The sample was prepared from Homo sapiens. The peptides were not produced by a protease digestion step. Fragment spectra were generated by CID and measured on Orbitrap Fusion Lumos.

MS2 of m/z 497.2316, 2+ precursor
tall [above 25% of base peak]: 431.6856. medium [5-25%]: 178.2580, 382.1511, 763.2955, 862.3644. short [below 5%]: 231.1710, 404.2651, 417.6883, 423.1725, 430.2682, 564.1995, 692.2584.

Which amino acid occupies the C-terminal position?
Leucine or isoleucine, i.e. L/I.

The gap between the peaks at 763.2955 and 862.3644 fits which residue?
The gap is 99.0689, which matches valine (V), residue mass 99.0684.

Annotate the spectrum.
231.17 [y2 +VL]; 430.27 [y4 +QA]; 564.20 [b5]; 692.26 [b6 +Q]; 763.30 [b7 +A]; 862.36 [b8 +V]

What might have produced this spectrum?
M[+15.9949]ESAEQAVL
Certainty: almost certain, 99%